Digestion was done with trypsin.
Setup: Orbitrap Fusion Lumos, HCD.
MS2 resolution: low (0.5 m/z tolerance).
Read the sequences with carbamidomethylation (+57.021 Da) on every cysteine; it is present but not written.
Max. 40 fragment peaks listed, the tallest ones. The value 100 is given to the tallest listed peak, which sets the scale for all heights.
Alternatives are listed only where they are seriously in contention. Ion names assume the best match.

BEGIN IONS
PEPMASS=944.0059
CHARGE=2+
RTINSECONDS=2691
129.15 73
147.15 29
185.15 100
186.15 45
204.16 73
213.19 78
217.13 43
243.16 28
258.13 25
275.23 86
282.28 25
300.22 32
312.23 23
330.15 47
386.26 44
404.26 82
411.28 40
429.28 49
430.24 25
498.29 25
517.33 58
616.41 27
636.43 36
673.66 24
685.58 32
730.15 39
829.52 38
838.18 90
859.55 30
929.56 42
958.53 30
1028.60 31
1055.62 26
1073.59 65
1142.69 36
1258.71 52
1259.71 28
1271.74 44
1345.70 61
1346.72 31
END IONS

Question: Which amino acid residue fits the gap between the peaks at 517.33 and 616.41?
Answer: gap=99.08; residue=valine (V); residue mass=99.07

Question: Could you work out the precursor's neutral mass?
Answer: A neutral mass of 1885.997 Da follows from (m/z − 1.00728) × 2.

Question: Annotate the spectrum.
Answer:
147.15  y1
204.16  y2
275.23  y3
404.26  y4
517.33  y5
616.41  y6
859.55  y8
958.53  y9
1073.59  y10
1258.71  y12
1345.70  y13
673.66  y13++
730.15  y14++
838.18  y16++
213.19  b2
300.22  b3
429.28  b4
929.56  b9
1028.60  b10
1142.69  b11
1271.74  b12
636.43  b12++
129.15  y1-H2O
258.13  y3-NH3
386.26  y4-H2O
1055.62  y10-H2O
282.28  b3-H2O
411.28  b4-H2O
185.15  a2
1259.71  y12 iso1
1346.72  y13 iso1

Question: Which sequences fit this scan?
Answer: VISELSGKDVNEVIEAGK
Certainty: 99%